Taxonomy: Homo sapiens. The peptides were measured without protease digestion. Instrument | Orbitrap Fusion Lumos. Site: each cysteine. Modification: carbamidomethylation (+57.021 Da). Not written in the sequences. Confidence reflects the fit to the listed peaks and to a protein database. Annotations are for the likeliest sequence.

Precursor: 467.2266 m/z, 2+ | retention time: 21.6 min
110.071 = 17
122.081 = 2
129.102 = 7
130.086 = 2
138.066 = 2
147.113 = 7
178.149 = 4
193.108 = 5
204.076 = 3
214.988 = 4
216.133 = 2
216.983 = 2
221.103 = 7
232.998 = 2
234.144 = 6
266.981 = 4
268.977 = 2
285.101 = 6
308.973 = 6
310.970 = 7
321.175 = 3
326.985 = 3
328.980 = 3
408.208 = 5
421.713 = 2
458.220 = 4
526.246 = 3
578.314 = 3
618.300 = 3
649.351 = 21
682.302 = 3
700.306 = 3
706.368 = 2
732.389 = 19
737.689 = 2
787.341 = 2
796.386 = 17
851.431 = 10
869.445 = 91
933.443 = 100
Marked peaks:
y1 +K	147.11
y2 +S	234.14
y3 +S	321.18
y4 +S	408.21
y6 +GL	578.31
y7 +A	649.35
y8 +M[Oxidation]	796.39
b2 +HM[Oxidation]	285.10
b5 +AGL	526.25
b7 +SS	700.31
b8 +S	787.34
y1-H2O	129.10
y1-NH3	130.09
y2-H2O	216.13
y8-CH4SO	732.39
b2-CH4SO	221.10
b7-H2O	682.30
prec-H2O^2	458.22
prec	933.44
imm H	110.07
Candidate: HM[Oxidation]AGLSSSK
Match probability: 0.99
Elemental formula: C37H64N12O14S
Calculated monoisotopic mass: 932.4386 Da
Bonds covered: 7 of 8
Species: Homo sapiens
Neutral mass: 932.439 Da
Order not shown by the fragments: G4-L5